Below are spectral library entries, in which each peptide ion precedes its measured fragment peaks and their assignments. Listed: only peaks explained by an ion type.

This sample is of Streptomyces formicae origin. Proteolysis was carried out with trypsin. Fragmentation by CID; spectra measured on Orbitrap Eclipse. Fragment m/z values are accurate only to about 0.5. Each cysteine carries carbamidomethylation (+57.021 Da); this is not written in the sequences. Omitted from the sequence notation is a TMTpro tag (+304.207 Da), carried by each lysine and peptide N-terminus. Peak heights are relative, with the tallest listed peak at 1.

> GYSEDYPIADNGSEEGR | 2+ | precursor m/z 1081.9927
361.2=0.04 = y3
362.2=0.04 = b1
525.3=0.06 = b2
612.4=0.06 = b3
634.5=0.03 = y6
731.3=0.07 = y7-NH3
741.4=0.11 = b4
742.4=0.03 = b4 isotope
748.4=0.64 = y7
749.3=0.36 = y7 isotope
856.4=1.00 = b5
863.3=0.08 = y8
934.4=0.15 = y9
935.3=0.11 = y9 isotope
991.4=0.06 = a6
1019.5=0.27 = b6
1127.5=0.04 = y11-NH3
1144.5=0.32 = y11
1229.6=0.10 = b8
1289.7=0.04 = y12-H2O
1290.5=0.10 = y12-NH3
1291.5=0.07 = y12-NH3 isotope
1300.6=0.03 = b9
1307.6=0.71 = y12
1415.7=0.29 = b10
1422.5=0.06 = y13
1529.7=0.01 = b11
1551.7=0.03 = y14
1802.8=0.10 = b14
1803.8=0.08 = b14 isotope
1931.9=0.03 = b15
Probability correct: 99%

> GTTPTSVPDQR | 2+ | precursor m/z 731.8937
286.2=0.04 = y2-NH3
303.2=0.51 = y2
362.3=0.02 = b1
463.2=0.02 = b2
498.2=0.05 = y4-NH3
499.3=0.01 = y4-NH3 isotope
515.2=0.13 = y4
564.3=0.10 = b3
614.4=0.02 = y5
661.3=0.04 = b4
701.4=0.05 = y6
723.1=0.27 = parent-H2O 2+
802.4=0.05 = y7
849.3=0.02 = b6
899.4=0.10 = y8
900.5=0.01 = y8 isotope
930.5=0.11 = b7-H2O
931.4=0.01 = b7-H2O isotope
948.5=0.23 = b7
1000.4=0.03 = y9
1101.4=0.03 = y10
1142.6=0.03 = b9-H2O
1160.6=1.00 = b9
1288.6=0.04 = b10
Probability correct: 99%